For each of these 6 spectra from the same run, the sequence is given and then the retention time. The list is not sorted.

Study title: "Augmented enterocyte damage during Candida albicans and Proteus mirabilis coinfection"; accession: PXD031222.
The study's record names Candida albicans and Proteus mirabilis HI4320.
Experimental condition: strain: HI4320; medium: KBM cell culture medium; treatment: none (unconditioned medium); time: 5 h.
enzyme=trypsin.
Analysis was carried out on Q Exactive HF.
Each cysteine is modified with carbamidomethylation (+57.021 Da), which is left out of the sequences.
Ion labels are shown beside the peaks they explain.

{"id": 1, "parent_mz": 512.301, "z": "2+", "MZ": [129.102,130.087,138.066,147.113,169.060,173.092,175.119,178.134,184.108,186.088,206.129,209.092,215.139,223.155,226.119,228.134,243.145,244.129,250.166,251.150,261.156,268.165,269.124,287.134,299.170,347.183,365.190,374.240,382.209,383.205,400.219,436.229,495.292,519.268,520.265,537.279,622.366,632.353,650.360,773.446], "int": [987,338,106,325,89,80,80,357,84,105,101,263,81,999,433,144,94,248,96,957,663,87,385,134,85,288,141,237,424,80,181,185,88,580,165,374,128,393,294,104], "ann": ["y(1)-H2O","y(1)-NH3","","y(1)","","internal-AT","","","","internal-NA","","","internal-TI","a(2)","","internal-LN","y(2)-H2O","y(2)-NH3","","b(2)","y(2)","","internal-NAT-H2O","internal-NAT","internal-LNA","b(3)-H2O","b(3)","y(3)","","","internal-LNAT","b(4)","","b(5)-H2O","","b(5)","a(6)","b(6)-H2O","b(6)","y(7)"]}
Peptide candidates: {"HLNATIINK": 0.99}
Retention time: 24.4 min

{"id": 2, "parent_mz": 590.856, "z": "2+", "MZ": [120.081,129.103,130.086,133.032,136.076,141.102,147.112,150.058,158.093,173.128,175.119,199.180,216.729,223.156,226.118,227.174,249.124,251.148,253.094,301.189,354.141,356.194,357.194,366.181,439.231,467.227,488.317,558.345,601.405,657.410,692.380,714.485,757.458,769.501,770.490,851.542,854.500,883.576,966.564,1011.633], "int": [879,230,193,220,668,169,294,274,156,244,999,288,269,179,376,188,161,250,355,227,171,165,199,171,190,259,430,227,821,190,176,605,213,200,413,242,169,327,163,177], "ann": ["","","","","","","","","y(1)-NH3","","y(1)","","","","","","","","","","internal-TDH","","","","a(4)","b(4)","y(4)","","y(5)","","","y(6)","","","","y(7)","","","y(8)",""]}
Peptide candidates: {"LTDHLISLLR": 0.99}
Retention time: 84.2 min

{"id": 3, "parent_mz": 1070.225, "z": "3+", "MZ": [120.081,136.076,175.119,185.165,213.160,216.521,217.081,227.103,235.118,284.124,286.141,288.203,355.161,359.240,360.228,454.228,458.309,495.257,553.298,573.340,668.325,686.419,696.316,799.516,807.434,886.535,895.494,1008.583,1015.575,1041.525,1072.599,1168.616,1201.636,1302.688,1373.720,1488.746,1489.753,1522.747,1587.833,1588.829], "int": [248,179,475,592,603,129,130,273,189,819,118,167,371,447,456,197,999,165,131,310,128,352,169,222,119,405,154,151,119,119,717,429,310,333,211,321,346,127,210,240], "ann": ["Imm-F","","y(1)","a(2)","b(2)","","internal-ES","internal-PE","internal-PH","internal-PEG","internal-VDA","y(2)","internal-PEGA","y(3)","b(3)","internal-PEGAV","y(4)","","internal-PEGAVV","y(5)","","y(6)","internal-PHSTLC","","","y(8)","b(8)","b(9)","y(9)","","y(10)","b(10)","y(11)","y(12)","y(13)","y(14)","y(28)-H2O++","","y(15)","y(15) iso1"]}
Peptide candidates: {"IVFLPHSTLCPEGAVVDATEGESILDVALR": 0.99}
Retention time: 165.4 min

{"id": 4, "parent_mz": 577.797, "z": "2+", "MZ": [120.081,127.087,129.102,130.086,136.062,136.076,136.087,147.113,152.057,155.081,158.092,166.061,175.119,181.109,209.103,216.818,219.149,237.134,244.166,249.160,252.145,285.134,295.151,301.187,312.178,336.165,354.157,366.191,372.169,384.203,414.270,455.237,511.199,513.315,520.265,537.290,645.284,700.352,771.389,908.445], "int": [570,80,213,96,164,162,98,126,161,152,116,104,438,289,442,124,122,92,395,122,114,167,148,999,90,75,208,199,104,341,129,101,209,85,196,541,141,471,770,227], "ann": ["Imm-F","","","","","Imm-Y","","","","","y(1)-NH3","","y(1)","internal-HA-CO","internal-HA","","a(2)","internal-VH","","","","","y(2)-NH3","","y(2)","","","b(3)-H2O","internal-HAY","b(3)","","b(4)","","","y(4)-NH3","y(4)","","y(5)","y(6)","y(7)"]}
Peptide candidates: {"FVHAYPQHR": 0.99}
Retention time: 19.3 min

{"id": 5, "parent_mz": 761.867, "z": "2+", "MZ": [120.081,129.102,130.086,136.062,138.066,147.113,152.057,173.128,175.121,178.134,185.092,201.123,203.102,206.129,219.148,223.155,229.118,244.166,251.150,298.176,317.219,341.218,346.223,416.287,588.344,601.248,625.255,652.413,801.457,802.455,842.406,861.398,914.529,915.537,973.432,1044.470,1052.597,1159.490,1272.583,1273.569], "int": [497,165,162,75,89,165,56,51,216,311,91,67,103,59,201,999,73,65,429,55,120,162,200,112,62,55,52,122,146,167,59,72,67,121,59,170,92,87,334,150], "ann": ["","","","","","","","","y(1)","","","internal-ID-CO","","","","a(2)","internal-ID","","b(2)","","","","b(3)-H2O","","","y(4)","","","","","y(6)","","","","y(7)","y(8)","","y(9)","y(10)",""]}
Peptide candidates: {"HIIDAMLQCHER": 0.99}
Retention time: 50.0 min

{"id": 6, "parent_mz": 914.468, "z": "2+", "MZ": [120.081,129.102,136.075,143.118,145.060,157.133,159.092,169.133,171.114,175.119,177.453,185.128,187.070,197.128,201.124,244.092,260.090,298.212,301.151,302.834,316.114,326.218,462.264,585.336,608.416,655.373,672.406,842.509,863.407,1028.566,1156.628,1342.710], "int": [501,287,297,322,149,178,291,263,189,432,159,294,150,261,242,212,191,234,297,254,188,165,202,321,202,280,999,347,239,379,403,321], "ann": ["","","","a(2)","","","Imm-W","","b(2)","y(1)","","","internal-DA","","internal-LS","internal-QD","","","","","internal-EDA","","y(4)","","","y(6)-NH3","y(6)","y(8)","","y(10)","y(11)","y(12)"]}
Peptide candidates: {"AVEDAWQDAGLPLSSLR": 0.99}
Retention time: 145.2 min